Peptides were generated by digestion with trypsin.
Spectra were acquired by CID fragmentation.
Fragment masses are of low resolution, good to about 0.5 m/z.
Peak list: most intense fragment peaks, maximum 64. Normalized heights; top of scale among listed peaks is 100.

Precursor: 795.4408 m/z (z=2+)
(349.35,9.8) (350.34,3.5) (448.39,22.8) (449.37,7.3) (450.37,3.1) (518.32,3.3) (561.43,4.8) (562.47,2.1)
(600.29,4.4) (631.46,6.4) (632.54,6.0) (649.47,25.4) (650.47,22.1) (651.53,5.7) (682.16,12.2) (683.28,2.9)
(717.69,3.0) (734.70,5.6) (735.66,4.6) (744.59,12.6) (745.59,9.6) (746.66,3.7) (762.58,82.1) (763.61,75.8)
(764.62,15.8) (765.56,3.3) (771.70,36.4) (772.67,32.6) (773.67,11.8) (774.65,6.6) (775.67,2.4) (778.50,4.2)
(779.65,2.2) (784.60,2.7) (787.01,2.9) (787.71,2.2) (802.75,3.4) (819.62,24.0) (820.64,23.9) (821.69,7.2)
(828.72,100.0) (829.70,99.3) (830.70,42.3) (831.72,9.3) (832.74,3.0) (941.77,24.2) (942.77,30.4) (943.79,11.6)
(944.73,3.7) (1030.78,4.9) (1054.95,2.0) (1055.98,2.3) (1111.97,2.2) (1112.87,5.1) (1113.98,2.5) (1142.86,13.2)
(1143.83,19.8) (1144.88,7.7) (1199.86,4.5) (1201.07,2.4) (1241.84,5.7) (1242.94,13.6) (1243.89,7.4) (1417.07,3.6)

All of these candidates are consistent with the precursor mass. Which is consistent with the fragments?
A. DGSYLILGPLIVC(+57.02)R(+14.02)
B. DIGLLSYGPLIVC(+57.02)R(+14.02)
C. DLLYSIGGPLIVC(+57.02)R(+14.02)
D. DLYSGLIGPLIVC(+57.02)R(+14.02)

D fits best.

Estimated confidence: 0.90
Fragment ions:
* 349.35 = y2
* 448.39 = y3
* 561.43 = y4
* 771.70 = y6
* 828.72 = y7
* 941.77 = y8
* 1054.95 = y9
* 1111.97 = y10
* 649.47 = b6
* 762.58 = b7
* 819.62 = b8
* 1142.86 = b11
* 1241.84 = b12
* 518.32 = b5-H2O
* 631.46 = b6-H2O
* 744.59 = b7-H2O
* 449.37 = y3 M+1
* 562.47 = y4 M+1